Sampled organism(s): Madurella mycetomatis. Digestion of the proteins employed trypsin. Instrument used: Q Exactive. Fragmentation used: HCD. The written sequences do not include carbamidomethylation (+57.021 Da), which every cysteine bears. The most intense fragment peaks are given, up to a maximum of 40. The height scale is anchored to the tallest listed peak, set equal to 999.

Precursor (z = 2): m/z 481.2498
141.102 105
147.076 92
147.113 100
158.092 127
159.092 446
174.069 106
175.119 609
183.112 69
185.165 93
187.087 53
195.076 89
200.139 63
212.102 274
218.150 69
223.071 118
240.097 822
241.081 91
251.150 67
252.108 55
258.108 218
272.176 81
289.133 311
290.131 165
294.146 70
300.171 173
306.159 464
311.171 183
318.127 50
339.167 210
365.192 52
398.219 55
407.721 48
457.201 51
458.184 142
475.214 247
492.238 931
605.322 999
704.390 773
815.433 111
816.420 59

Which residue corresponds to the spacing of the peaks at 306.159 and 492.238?
Peak-to-peak difference 186.079; matches tryptophan (W), residue mass 186.079.

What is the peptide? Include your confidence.
EQVLWMR, 0.99

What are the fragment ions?
158.09 (y1-NH3), 159.09 (immonium W), 175.12 (y1), 240.10 (b2-H2O), 241.08 (b2-NH3), 258.11 (b2), 272.18 (int. LW-CO), 289.13 (y2-NH3), 290.13 (int. WM-CO), 300.17 (int. LW), 306.16 (y2), 318.13 (int. WM), 339.17 (b3-H2O), 475.21 (y3-NH3), 492.24 (y3), 605.32 (y4), 704.39 (y5)

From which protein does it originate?
Ribosomal protein L19 (MMYC01_202658, A0A175WD33), residues 109 to 115.

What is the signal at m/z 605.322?
You are looking at y4 at m/z 605.322, which corresponds to the last 4 residues (LWMR), charge 1+.

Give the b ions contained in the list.
b2.

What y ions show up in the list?
y1, y2, y3, y4 and y5.